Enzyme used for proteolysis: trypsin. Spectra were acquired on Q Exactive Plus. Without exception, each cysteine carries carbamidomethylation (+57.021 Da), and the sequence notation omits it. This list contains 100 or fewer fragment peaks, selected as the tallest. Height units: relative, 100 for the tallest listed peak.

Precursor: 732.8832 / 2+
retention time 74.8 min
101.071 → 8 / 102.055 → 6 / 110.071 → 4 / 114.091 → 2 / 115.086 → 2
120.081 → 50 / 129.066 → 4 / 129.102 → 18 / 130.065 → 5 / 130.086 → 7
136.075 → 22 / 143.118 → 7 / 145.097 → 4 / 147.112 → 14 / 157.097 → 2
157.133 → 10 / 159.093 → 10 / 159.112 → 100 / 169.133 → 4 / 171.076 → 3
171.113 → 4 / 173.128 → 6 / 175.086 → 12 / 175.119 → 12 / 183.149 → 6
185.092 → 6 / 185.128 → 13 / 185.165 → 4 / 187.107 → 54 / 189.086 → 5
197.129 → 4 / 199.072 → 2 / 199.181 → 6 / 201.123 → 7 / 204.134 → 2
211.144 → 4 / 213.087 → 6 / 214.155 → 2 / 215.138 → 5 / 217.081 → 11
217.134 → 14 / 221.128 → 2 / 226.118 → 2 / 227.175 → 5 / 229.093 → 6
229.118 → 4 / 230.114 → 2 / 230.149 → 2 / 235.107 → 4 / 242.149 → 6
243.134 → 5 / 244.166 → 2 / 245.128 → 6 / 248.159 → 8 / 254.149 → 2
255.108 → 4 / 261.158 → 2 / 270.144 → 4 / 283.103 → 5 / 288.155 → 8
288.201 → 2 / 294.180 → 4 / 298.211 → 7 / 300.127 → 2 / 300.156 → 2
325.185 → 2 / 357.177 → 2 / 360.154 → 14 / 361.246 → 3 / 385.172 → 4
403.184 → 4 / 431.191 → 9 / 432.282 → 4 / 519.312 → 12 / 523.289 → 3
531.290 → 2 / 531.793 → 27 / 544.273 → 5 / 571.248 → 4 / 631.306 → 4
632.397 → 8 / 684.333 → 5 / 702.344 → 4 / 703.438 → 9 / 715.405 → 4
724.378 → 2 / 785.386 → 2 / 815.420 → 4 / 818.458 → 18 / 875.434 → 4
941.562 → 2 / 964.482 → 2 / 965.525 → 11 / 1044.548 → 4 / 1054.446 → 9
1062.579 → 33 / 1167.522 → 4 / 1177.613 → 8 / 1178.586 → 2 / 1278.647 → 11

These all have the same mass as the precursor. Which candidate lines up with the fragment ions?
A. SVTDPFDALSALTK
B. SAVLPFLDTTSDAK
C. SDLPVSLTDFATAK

Chosen: A (SVTDPFDALSALTK).

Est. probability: 99%
Labelled peaks:
159.112: a2
187.107: b2
120.081: immonium F
1062.579: y10
531.793: y10^2
129.102: y1-H2O
818.458: y8
147.112: y1
360.154: int. DPF
217.134: int. PF-CO
185.128: int. AL
519.312: y5
217.081: int. TD
1278.647: y12
965.525: y9
157.133: int. AL-CO
703.438: y7
431.191: int. PFDA
632.397: y6
248.159: y2
288.155: b3
1177.613: y11
130.086: y1-NH3
201.123: int. VT
173.128: int. VT-CO
245.128: int. PF
213.087: int. DP
185.092: int. DP-CO
544.273: int. PFDAL
215.138: int. LT
189.086: int. TD-CO
385.172: b4-H2O
270.144: b3-H2O
432.282: y4
403.184: b4
631.306: int. PFDALS
197.129: int. LT-H2O
361.246: y3
523.289: y10-NH3^2
300.156: int. DAL
199.072: int. TD-H2O
230.149: y2-H2O
724.378: precursor-NH3^2